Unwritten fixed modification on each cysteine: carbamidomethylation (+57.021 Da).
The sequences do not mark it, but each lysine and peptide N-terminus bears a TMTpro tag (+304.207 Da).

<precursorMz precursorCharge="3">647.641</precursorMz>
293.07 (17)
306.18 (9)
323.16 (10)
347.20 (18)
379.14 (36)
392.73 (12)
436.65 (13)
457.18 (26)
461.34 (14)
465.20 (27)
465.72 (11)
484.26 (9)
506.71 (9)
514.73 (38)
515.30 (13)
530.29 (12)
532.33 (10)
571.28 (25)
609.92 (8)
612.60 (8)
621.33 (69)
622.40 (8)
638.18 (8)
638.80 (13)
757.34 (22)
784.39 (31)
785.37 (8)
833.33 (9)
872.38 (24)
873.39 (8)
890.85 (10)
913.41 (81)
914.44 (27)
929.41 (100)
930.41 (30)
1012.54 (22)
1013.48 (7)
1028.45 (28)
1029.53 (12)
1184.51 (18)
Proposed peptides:
1. GVCYEVGDGESHATR (secure, 99%)
PTMs: only the fixed ones
Chemical formula: C74[13C]7H126N22[15N]2O29S
Calculated mass: 1939.9019 Da
Intensity explained: 84%
Cleavages seen: 10 of 14
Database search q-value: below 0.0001
Protein's organism: Streptomyces formicae
Observed mass: 1939.901 Da
Assignments: 347.20 -> y3, 484.26 -> y4, 571.28 -> y5, 757.34 -> y7, 379.14 -> y7^2+, 872.38 -> y8, 436.65 -> y8^2+, 929.41 -> y9, 465.20 -> y9^2+, 1028.45 -> y10, 514.73 -> y10^2+, 461.34 -> b2, 784.39 -> b4, 392.73 -> b4^2+, 913.41 -> b5, 1012.54 -> b6, 1184.51 -> b8, 833.33 -> b13^2+, 457.18 -> b5^2+ or y9-NH3^2+, 506.71 -> b6^2+ or y10-NH3^2+, 621.33 -> b3 or b9^2+, 785.37 -> b4 isotope, 873.39 -> y8 isotope, 914.44 -> b5 isotope, 930.41 -> y9 isotope, 1013.48 -> b6 isotope, 1029.53 -> y10 isotope

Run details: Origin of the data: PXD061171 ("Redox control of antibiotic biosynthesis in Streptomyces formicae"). Sample origin: Streptomyces formicae. Experimental condition: material: whole-cell biomass; medium: SFM agar; time: 5 days growth. Digestion protease: trypsin. The peptide ions were fragmented by CID; the mass spectrometer was Orbitrap Eclipse. Fragments were measured at unit resolution, so match them within 0.5 m/z.